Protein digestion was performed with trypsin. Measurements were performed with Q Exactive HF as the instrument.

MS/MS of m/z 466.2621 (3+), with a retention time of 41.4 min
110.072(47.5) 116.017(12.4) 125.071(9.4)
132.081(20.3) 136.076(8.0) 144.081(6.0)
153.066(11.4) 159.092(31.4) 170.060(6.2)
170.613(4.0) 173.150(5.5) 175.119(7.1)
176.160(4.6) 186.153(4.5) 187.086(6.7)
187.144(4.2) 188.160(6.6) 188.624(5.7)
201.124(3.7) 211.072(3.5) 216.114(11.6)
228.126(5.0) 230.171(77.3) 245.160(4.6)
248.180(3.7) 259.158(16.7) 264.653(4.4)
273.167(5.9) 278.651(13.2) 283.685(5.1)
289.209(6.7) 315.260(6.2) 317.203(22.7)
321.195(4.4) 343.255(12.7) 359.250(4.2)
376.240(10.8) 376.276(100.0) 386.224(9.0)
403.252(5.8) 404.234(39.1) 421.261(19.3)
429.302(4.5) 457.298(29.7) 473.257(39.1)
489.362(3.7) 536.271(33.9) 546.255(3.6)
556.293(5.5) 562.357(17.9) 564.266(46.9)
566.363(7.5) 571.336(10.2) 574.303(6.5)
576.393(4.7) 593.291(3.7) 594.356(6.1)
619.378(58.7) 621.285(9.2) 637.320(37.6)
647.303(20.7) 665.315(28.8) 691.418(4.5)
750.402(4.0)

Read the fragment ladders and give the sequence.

Given a precursor m/z of 466.2621 and a charge of 3+, the neutral mass equals 1395.764 Da.

Reading the y ions from the C-terminus, with water plus a proton (19.018) as the start:
y1 376.276: +357.258 = K(+229.16)
y2 562.357: +186.081 = W
y3 619.378: +57.021 = G
Remainder from the last y ion to MH+: 777.39 = a gap, left open

b series read N-terminus first; origin at a proton (1.007):
b1 317.203: +316.196 = S with the terminal +229.16
b2 404.234: +87.031 = S
b3 564.266: +160.032 = C(+57.02)
b4 665.315: +101.049 = T

Given the precursor mass, the b ion at 665.315 and the y ion at 619.378 break bonds that are 113.09 apart: L/I

So the match is (+229.16)-SSC(+57.02)TIGWK(+229.16), and its mass works out to 1395.759 Da. The ladders do not distinguish L from I.

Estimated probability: 99%
Interpreted peaks: 376.276 [y1] | 562.357 [y2] | 619.378 [y3] | 317.203 [b1] | 404.234 [b2] | 564.266 [b3] | 665.315 [b4] | 359.250 [y1-NH3] | 273.167 [y2-NH3++] | 386.224 [b2-H2O] | 546.255 [b3-H2O] | 647.303 [b4-H2O] | 289.209 [a1] | 376.240 [a2] | 536.271 [a3] | 637.320 [a4] | 159.092 [immonium W] | 230.171 [cleaved tag]